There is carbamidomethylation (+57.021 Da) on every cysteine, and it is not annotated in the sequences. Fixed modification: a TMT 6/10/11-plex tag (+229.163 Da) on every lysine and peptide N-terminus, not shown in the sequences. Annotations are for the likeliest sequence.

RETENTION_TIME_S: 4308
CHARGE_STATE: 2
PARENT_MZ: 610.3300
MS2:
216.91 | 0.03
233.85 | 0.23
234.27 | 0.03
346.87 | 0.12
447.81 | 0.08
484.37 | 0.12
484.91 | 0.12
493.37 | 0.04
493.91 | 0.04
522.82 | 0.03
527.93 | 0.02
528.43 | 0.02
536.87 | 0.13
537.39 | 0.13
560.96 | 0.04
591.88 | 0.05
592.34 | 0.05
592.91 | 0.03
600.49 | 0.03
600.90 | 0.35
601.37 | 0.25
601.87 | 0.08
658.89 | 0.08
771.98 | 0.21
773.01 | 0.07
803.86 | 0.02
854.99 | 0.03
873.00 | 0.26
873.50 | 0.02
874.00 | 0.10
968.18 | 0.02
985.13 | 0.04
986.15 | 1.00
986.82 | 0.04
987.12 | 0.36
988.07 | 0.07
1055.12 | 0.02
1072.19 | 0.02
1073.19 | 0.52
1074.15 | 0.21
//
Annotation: 233.85 [y(2) +SQ], 346.87 [y(3) +L], 447.81 [y(4) +T], 560.96 [y(5) +L], 658.89 [b(3) +WDQ], 771.98 [b(4) +L], 873.00 [b(5) +T], 986.15 [b(6) +L], 1073.19 [b(7) +S], 854.99 [b(5)-H2O], 968.18 [b(6)-H2O], 1055.12 [b(7)-H2O], 600.90 [precursor-H2O++], 773.01 [b(4) iso1], 1074.15 [b(7) iso1]
Putative IDs:
#1 WDQLTLSQ (strong)
Mods: only the fixed ones; Formula: C52[13C]4H87N12[15N]O17; Backbone bonds with an ion: 5 of 7; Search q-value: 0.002; Neutral mass: 1218.645 Da; Specificity: one end was not made by the enzyme

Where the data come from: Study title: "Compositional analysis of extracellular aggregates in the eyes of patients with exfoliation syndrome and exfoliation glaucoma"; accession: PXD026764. Sample organism: Homo sapiens. Sample conditions: material: lens capsule; fraction: 23% acetonitrile elution step. The digesting enzyme was trypsin. Instrument used: Orbitrap Fusion. Fragmentation used: CID. MS2 resolution: low (0.5 m/z tolerance).